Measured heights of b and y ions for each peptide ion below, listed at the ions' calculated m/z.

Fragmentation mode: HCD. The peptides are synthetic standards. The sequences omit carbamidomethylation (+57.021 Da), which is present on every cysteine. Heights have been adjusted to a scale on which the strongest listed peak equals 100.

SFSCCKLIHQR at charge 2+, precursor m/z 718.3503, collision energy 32
<peaks>
- 175.119 <39> <y1+>
- 235.108 <37> <b2+>
- 303.178 <44> <y2+>
- 322.140 <17> <b3+>
- 440.236 <100> <y3+>
- 477.769 <9> <y7++>
- 482.170 <7> <b4+>
- 553.320 <73> <y4+>
- 557.784 <33> <y8++>
- 601.300 <98> <y9++>
- 642.201 <8> <b5+>
- 666.405 <66> <y5+>
- 674.834 <18> <y10++>
- 770.296 <7> <b6+>
- 794.500 <35> <y6+>
- 883.380 <28> <b7+>
- 954.530 <53> <y7+>
- 996.464 <19> <b8+>
- 1114.561 <30> <y8+>
- 1133.523 <12> <b9+>
- 1201.593 <44> <y9+>
- 1261.582 <10> <b10+>
</peaks>

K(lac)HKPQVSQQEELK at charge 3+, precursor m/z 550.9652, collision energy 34
<peaks>
- 147.113 <76> <y1+>
- 260.197 <52> <y2+>
- 338.182 <99> <b2+>
- 346.198 <9> <b5++>
- 389.239 <15> <y3+>
- 395.732 <22> <b6++>
- 439.248 <15> <b7++>
- 466.277 <28> <b3+>
- 480.753 <15> <y8++>
- 503.277 <15> <b8++>
- 518.282 <18> <y4+>
- 567.307 <23> <b9++>
- 593.309 <11> <y10++>
- 631.828 <27> <b10++>
- 646.341 <27> <y5+>
- 657.357 <21> <y11++>
- 691.389 <22> <b5+>
- 696.349 <29> <b11++>
- 725.886 <14> <y12++>
- 774.399 <26> <y6+>
- 790.457 <19> <b6+>
- 861.431 <100> <y7+>
- 960.500 <32> <y8+>
- 1005.548 <8> <b8+>
- 1185.611 <35> <y10+>
</peaks>

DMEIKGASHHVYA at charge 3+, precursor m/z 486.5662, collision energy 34
<peaks>
- 247.075 <54> <b2+>
- 253.118 <100> <y2+>
- 352.187 <6> <y3+>
- 357.172 <4> <y6++>
- 376.117 <52> <b3+>
- 421.201 <2> <y8++>
- 485.249 <33> <y9++>
- 489.246 <16> <y4+>
- 541.791 <14> <y10++>
- 553.756 <98> <b10++>
- 603.290 <30> <b11++>
- 606.312 <26> <y11++>
- 626.305 <7> <y5+>
- 671.832 <4> <y12++>
- 674.318 <4> <b6+>
- 713.337 <6> <y6+>
- 745.355 <7> <b7+>
- 784.374 <2> <y7+>
- 841.395 <28> <y8+>
- 969.446 <81> <b9+>
</peaks>

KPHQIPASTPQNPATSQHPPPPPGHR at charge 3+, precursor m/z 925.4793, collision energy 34
<peaks>
- 175.119 <10> <y1+>
- 226.155 <4> <b2+>
- 379.209 <16> <y7++>
- 427.735 <17> <y8++>
- 604.357 <13> <b5+>
- 660.358 <18> <y6+>
- 738.379 <5> <y14++>
- 757.410 <23> <y7+>
- 854.463 <100> <y8+>
- 907.956 <7> <y17++>
- 991.522 <8> <y9+>
- 1086.041 <20> <y21++>
- 1475.750 <6> <y14+>
</peaks>

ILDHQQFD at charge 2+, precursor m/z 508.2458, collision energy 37
<peaks>
- 134.045 <58> <y1+>
- 227.175 <31> <b2+>
- 240.134 <4> <b4++>
- 281.113 <79> <y2+>
- 304.164 <8> <b5++>
- 342.202 <4> <b3+>
- 368.193 <2> <b6++>
- 479.261 <55> <b4+>
- 607.320 <100> <b5+>
- 674.289 <14> <y5+>
- 735.378 <67> <b6+>
- 789.316 <12> <y6+>
- 882.447 <2> <b7+>
- 902.400 <14> <y7+>
</peaks>

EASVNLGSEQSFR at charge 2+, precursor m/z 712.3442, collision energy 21
<peaks>
- 175.119 <6> <y1+>
- 201.087 <7> <b2+>
- 288.119 <12> <b3+>
- 322.187 <6> <y2+>
- 387.187 <11> <b4+>
- 409.219 <13> <y3+>
- 501.230 <10> <b5+>
- 519.254 <9> <y9++>
- 537.278 <11> <y4+>
- 568.788 <6> <y10++>
- 612.304 <16> <y11++>
- 614.314 <19> <b6+>
- 647.823 <2> <y12++>
- 666.321 <11> <y5+>
- 671.336 <2> <b7+>
- 753.353 <18> <y6+>
- 810.374 <100> <y7+>
- 887.411 <1> <b9+>
- 923.458 <24> <y8+>
- 1015.469 <2> <b10+>
- 1037.501 <43> <y9+>
- 1136.569 <5> <y10+>
- 1223.601 <5> <y11+>
</peaks>

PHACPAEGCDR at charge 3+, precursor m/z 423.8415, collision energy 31
<peaks>
- 175.119 <25> <y1+>
- 225.592 <4> <y3++>
- 233.597 <10> <b4++>
- 235.119 <23> <b2+>
- 254.103 <3> <y4++>
- 282.123 <31> <b5++>
- 290.146 <11> <y2+>
- 306.156 <7> <b3+>
- 317.642 <5> <b6++>
- 382.163 <1> <b7++>
- 402.669 <5> <y7++>
- 450.177 <10> <y3+>
- 466.187 <100> <b4+>
- 507.198 <95> <y4+>
- 563.240 <1> <b5+>
- 634.277 <20> <b6+>
- 636.241 <99> <y5+>
- 707.278 <13> <y6+>
- 804.331 <3> <y7+>
</peaks>